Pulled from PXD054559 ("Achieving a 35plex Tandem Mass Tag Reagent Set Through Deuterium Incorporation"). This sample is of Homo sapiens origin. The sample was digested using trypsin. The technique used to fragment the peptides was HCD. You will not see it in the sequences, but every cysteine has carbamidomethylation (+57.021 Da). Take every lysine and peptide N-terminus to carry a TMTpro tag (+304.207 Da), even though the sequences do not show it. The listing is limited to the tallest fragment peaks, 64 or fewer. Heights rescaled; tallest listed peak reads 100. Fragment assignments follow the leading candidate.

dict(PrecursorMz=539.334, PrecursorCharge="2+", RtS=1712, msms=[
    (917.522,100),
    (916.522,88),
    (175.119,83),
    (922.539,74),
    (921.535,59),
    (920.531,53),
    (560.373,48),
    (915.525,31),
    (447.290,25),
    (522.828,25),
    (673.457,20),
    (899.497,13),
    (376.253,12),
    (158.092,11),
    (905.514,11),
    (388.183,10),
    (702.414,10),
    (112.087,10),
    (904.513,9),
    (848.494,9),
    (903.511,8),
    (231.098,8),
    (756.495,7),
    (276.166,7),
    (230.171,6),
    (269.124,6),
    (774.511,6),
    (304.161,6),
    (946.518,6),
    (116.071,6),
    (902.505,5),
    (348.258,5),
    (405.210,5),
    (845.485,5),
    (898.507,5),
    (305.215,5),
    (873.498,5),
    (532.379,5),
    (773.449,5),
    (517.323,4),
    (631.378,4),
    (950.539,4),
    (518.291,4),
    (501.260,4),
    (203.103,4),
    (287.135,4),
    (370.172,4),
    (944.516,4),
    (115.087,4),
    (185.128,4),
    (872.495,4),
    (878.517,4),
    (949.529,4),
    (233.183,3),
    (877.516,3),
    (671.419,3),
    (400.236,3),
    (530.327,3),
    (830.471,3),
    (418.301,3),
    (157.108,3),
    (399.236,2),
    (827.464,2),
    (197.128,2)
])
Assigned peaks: 112.087 = Imm-R-NH3, 157.108 = y1-H2O, 158.092 = y1-NH3, 175.119 = y1, 287.135 = y2-NH3, 304.161 = y2, 305.215 = cleaved tag, 348.258 = a1, 376.253 = b1, 388.183 = y3-NH3, 405.210 = y3, 447.290 = b2, 518.291 = y4, 530.327 = precursor-H2O++, 532.379 = a3, 560.373 = b3, 631.378 = y5, 673.457 = b4, 702.414 = y6, 756.495 = b5-H2O, 774.511 = b5
Best candidate: AALLTER
Conf.: high, 99%
Alternatives: -
Bonds covered: 6 of 6